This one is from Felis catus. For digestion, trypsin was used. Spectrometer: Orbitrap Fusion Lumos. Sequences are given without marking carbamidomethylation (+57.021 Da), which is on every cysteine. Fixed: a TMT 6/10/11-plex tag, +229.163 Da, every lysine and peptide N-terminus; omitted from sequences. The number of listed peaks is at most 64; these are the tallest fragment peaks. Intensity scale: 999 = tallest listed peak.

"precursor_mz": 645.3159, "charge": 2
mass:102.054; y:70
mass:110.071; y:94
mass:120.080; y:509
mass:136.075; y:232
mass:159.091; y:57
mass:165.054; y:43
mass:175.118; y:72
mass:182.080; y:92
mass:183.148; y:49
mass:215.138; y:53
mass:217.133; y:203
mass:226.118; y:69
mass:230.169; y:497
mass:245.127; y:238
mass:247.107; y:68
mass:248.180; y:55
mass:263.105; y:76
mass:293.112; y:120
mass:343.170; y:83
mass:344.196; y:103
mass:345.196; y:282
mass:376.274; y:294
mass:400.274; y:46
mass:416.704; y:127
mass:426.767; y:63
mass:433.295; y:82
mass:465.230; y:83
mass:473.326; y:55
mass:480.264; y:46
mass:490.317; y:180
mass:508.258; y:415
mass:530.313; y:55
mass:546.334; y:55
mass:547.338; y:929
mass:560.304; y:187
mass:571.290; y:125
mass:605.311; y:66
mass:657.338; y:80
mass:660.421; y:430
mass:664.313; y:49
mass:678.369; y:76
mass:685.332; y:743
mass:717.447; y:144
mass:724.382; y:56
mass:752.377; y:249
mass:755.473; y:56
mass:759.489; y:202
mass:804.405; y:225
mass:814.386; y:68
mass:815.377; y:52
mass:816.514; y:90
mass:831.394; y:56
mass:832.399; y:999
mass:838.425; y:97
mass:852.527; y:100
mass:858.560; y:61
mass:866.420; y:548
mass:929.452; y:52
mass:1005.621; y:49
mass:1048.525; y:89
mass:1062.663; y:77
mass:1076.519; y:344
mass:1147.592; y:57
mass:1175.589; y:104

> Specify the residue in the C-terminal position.
Y = tyrosine.

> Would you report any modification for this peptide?
No, none.

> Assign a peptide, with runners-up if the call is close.
  DYPFNIEY [near certain]

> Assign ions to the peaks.
102.054: imm(E) | 120.080: imm(F) | 136.075: imm(Y) | 182.080: y1 | 230.169: whole tag | 293.112: y2-H2O | 345.196: b1 | 480.264: a2 | 508.258: b2 | 605.311: b3 | 724.382: a4 | 752.377: b4 | 838.425: a5 | 866.420: b5
Another precursor seems to contribute: DPENFPFVVLGNK/3 at m/z 645.36, with 376.274: y1 | 490.317: y2 | 547.338: y3 | 571.290: b3 | 660.421: y4 | 685.332: b4 | 759.489: y5 | 832.399: b5 | 858.560: y6 | 929.452: b6 | 1005.621: y7 | 1076.519: b7 | 1175.589: b8